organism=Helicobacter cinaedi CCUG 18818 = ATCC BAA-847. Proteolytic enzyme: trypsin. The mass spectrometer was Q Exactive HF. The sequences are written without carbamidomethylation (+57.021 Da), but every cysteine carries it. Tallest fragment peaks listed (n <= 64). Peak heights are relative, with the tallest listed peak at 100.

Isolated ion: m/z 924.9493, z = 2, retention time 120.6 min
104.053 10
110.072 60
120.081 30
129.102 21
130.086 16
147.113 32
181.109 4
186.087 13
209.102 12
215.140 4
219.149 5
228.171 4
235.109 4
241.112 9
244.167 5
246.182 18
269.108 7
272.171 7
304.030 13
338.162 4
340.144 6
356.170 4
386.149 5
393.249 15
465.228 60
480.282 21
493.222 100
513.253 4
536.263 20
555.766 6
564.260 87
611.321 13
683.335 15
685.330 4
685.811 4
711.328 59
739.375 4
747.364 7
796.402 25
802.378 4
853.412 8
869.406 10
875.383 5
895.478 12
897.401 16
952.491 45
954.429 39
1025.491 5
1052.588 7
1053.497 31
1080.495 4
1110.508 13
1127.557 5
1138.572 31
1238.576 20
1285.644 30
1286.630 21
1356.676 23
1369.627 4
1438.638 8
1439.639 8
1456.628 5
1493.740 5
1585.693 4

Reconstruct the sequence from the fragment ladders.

Converting the precursor at m/z 924.9493 (2+) to neutral mass gives 1847.884 Da.

Series: y; read from: C-terminus; start: water plus a proton (19.018):
y1 147.113: +128.095 = K
y2 246.182: +99.069 = V
y3 393.249: +147.067 = F
y4 480.282: +87.033 = S
y5 611.321: +131.039 = M
y6 739.375: +128.054 = Q
y7 796.402: +57.027 = G
y8 895.478: +99.076 = V
y9 952.491: +57.013 = G
y10 1138.572: +186.081 = W
y11 1285.644: +147.072 = F
y12 1356.676: +71.032 = A
y13 1493.740: +137.064 = H
Step from the last y ion to MH+: 355.15 = a stretch that the mass alone does not identify

b series, N-terminal end first, starting from the mass of a proton (1.007):
b? 493.222: +492.215 = a stretch that the mass alone does not identify
b? 564.260: +71.038 = A
b? 711.328: +147.068 = F
b? 897.401: +186.073 = W
b? 954.429: +57.028 = G
b? 1053.497: +99.068 = V
b? 1110.508: +57.011 = G
b? 1238.576: +128.068 = Q
b? 1369.627: +131.051 = M

Partial sequence: [gap 355.15]HAFWGVGQMSFVK.

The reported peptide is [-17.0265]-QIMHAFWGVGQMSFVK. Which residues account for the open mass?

[-17.0265]-QIM weighs 355.157, for the gap of 355.15.
Peptide mass: 1847.885 Da (calculated).

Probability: 99%
What each peak is:
147.113  y1
246.182  y2
393.249  y3
480.282  y4
611.321  y5
739.375  y6
796.402  y7
895.478  y8
952.491  y9
1138.572  y10
1285.644  y11
1356.676  y12
1493.740  y13
747.364  y13++
493.222  b4
564.260  b5
711.328  b6
897.401  b7
954.429  b8
1053.497  b9
1110.508  b10
555.766  b10++
1238.576  b11
1369.627  b12
129.102  y1-H2O
130.086  y1-NH3
228.171  y2-H2O
1438.638  b13-H2O
1439.639  b13-NH3
1585.693  b14-H2O
465.228  a4
536.263  a5
683.335  a6
869.406  a7
181.109  int. HA-CO
186.087  int. GQ
209.102  int. HA
235.109  int. SF
241.112  int. MH-CO
269.108  int. MH
340.144  int. MHA
356.170  int. HAF
104.053  imm(M)
110.072  imm(H)
120.081  imm(F)